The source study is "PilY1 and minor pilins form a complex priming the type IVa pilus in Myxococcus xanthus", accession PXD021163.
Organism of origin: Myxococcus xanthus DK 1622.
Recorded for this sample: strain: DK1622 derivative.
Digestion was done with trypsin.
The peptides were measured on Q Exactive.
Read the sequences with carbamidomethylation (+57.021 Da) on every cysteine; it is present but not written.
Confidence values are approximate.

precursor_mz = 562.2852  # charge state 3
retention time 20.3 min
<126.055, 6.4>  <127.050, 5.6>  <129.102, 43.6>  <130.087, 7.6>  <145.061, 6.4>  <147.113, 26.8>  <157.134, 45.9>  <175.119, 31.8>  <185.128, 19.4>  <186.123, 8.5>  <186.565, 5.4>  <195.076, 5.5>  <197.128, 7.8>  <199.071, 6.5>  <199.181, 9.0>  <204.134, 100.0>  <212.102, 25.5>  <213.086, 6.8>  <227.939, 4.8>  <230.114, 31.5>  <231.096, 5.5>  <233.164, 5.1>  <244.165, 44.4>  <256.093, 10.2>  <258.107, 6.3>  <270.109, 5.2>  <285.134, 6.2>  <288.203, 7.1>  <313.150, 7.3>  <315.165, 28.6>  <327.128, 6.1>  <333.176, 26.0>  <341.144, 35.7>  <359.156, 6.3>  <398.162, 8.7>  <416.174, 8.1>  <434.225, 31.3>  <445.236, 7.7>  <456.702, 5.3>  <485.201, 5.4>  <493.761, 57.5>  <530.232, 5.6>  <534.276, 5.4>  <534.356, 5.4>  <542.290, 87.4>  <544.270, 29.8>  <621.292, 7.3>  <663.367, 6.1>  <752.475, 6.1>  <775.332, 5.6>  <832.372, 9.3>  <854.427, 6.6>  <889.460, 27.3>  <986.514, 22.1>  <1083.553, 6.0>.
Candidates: {"GSEASAVPPPETLHHR": "90%"}
Elemental formula: C72H113N23O24
Calculated monoisotopic mass: 1683.8329 Da
Precursor error: +0.5 ppm
Bonds covered: 6 of 15
Protein: Type IV / VI secretion system DotU domain-containing protein (MXAN_4803, Q1D309)
Protein positions: 20-35
Measured neutral mass: 1683.834 Da
What each peak is: 127.050 (b2-H2O+); 145.061 (b2+); 175.119 (y1+); 212.102 (int. ASA-H2O); 230.114 (int. ASA); 256.093 (b3-H2O+); 327.128 (b4-H2O+); 359.156 (int. EASA); 445.236 (y7++); 485.201 (b6-H2O+); 493.761 (y8++); 542.290 (y9++); 663.367 (y5+); 889.460 (y7+); 986.514 (y8+); 1083.553 (y9+)